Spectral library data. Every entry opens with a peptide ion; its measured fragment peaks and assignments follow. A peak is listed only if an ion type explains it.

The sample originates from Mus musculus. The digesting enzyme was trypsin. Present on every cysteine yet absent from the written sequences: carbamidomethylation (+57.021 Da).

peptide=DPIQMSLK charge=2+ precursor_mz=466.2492
101.071 → 151 "immonium Q"
104.053 → 76 "immonium M"
129.102 → 543 "y1-H2O"
130.086 → 408 "y1-NH3"
147.113 → 676 "y1"
173.128 → 125 "internal SL-CO"
183.149 → 451 "internal PI-CO"
185.092 → 1000 "a2"
195.076 → 67 "b2-H2O"
201.123 → 91 "internal SL"
211.144 → 147 "internal PI"
213.087 → 655 "b2"
242.149 → 168 "internal IQ"
242.185 → 48 "y2-H2O"
260.108 → 92 "internal QM"
260.197 → 213 "y2"
298.177 → 47 "a3"
308.160 → 80 "b3-H2O"
326.170 → 145 "b3"
329.128 → 107 "internal QMS-H2O"
339.202 → 150 "internal PIQ"
347.140 → 107 "internal QMS"
347.228 → 452 "y3"
408.736 → 538 "y7++"
454.232 → 113 "b4"
478.270 → 574 "y4"
588.317 → 307 "y5-H2O"
589.301 → 902 "y5-NH3"
606.327 → 945 "y5"
719.411 → 926 "y6"
816.467 → 61 "y7"
Est. probability: 99%

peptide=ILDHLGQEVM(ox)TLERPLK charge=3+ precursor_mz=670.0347
101.071 → 113 "immonium Q"
102.055 → 273 "immonium E"
110.072 → 443 "immonium H"
129.102 → 1000 "y1-H2O"
130.086 → 249 "y1-NH3"
147.113 → 382 "y1"
199.180 → 432 "a2"
227.175 → 187 "b2"
253.093 → 201 "internal DH"
357.249 → 117 "y3"
366.176 → 263 "internal LDH"
419.761 → 110 "y7-H2O++"
451.265 → 156 "a4"
453.737 → 157 "b8++"
470.286 → 102 "y8-CH4SO++"
479.260 → 273 "b4"
502.283 → 198 "y8++"
513.350 → 180 "y4"
564.351 → 139 "a5"
592.347 → 221 "b5"
642.390 → 481 "y5"
649.359 → 120 "b6"
664.354 → 179 "precursor-NH3+++"
708.878 → 177 "y12++"
755.480 → 285 "y6"
765.415 → 118 "y13++"
765.922 → 130 "y13++ M+1"
777.425 → 246 "b7"
856.527 → 739 "y7"
878.476 → 112 "a8"
891.476 → 189 "y15++"
906.464 → 668 "b8"
939.560 → 392 "y8-CH4SO"
1003.563 → 316 "y8"
1005.533 → 249 "b9"
Est. probability: 99%